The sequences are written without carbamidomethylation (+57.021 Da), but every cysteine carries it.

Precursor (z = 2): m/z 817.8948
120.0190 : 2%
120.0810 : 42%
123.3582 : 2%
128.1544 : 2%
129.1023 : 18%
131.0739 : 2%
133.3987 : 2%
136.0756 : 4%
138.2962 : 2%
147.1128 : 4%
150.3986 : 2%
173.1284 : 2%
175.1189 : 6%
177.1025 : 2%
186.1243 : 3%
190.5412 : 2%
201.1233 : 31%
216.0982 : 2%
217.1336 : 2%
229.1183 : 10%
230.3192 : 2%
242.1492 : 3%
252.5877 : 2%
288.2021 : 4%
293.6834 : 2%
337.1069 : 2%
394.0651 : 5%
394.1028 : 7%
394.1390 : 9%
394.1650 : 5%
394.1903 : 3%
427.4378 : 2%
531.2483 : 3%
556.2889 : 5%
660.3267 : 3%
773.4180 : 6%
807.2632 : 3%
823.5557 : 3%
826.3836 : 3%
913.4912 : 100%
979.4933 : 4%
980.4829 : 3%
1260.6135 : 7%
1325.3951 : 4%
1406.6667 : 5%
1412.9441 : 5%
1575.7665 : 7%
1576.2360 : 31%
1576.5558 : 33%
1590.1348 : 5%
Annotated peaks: 913.4912 [y7] | 120.0810 [Imm-F] | 201.1233 [a2] | 229.1183 [b2] | 175.1189 [y1] | 556.2889 [y4] | 1406.6667 [y12] | 136.0756 [Imm-Y]
Call: DIFGSSDPFLAFYR (fair, 80%)
Observed mass: 1633.775 Da

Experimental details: The origin of the sample is Schistosoma mansoni. Conditions of this sample: material: esophageal fragment; time: adult, 45 days after mouse infection. For digestion, trypsin was used.